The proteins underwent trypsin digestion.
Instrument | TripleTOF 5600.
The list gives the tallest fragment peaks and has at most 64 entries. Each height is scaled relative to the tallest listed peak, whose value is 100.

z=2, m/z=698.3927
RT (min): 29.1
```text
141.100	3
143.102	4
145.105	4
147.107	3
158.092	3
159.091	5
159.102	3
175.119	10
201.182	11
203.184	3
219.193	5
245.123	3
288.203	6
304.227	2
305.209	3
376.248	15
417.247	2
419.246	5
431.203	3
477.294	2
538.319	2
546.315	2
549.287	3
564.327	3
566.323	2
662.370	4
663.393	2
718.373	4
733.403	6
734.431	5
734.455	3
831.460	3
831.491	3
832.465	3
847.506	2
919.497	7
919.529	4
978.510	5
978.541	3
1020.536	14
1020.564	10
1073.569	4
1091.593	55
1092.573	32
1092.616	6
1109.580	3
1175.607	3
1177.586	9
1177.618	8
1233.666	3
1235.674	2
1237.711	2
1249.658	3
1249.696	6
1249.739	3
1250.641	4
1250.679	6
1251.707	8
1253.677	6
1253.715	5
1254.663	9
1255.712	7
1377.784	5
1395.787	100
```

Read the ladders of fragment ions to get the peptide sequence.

Precursor (2+) at m/z 698.3927: neutral mass 1394.771 Da.

y ladder, starting at 19.018 for water plus a proton, read from the C-terminus:
y1 175.119: +156.101 = R
y(n) 549.287: +374.168 = an unread stretch
y(n) 662.370: +113.083 = L/I
y(n) 733.403: +71.033 = A
y(n) 832.465: +99.062 = V
y(n) 919.497: +87.032 = S
y(n) 1020.536: +101.039 = T
Last y ion to MH+: 375.24 = A with the terminal +304.21

From a start of one proton (1.007), the b ions read from the N-terminal end:
b1 376.248: +375.241 = A with the terminal +304.21
b2 477.294: +101.046 = T
b3 564.327: +87.033 = S
b4 663.393: +99.066 = V
b5 734.431: +71.038 = A
b6 847.506: +113.075 = L/I

Putting the steps together: (+304.21)-ATSVAL{374.168}R. This is not a full sequence. Leu and Ile weigh the same, so both are written L.

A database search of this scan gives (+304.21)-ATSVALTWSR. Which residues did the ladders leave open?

TWS accounts for the 374.168 gap (calc. 374.159).
Its calculated mass is 1394.782 Da, and the precursor gives 1394.771.

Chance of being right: 99%
Matched peaks: 175.119 [y_1]; 549.287 [y_4]; 662.370 [y_5]; 733.403 [y_6]; 832.465 [y_7]; 919.497 [y_8]; 1020.536 [y_9]; 376.248 [b_1]; 477.294 [b_2]; 564.327 [b_3]; 663.393 [b_4]; 734.431 [b_5]; 847.506 [b_6]; 158.092 [y_1-NH3]; 245.123 [y_2-NH3]; 431.203 [y_3-NH3]; 546.315 [b_3-H2O]; 1395.787 [prec]; 159.091 [W immonium]; 305.209 [tag ion]